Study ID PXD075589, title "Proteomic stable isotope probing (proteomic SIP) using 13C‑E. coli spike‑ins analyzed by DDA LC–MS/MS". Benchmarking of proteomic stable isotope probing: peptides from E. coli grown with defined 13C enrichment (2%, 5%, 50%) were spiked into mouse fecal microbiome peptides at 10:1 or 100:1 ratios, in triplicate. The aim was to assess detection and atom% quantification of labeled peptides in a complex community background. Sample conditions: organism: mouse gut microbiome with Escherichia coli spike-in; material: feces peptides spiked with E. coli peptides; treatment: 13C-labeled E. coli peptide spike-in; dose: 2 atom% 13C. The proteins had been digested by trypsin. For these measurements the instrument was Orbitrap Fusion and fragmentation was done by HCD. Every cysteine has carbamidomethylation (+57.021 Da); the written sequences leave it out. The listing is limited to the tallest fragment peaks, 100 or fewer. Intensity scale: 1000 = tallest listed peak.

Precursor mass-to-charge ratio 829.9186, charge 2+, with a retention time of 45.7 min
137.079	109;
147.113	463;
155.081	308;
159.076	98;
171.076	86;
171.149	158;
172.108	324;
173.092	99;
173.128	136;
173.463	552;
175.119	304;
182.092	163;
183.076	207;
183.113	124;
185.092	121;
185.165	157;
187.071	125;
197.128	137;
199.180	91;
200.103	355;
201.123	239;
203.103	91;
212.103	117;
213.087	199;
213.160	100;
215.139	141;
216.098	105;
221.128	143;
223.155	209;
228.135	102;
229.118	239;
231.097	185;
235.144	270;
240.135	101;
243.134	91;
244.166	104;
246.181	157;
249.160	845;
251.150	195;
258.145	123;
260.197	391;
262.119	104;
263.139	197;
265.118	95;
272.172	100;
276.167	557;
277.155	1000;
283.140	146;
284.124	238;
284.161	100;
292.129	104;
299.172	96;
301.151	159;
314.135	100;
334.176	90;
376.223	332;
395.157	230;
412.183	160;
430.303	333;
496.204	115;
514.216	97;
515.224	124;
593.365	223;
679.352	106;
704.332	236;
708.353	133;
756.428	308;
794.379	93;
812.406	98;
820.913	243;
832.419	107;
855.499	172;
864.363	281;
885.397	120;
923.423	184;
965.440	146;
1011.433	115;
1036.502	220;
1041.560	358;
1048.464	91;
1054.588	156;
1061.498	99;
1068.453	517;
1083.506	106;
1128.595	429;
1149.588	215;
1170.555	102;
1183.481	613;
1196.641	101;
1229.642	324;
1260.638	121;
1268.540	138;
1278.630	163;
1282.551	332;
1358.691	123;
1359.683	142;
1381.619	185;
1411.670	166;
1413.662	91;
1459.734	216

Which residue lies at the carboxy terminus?
Lysine (K)

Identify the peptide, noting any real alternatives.
QATETSGEVYYGILK 99%

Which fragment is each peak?
mz,ion
147.113,y1
172.108,a2
182.092,b2-H2O
183.076,b2-NH3
200.103,b2
260.197,y2
283.140,b3-H2O
284.124,b3-NH3
301.151,b3
334.176,internal YGI
412.183,b4-H2O
430.303,y4
514.216,b5-NH3
593.365,y5
756.428,y6
820.913,parent-H2O(2+)
855.499,y7
885.397,b9-H2O
1041.560,y9
1048.464,b10-H2O
1128.595,y10
1229.642,y11
1268.540,b12-H2O
1358.691,y12
1359.683,y12 13C
1381.619,b13-H2O
1459.734,y13

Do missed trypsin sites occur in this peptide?
Count: 0.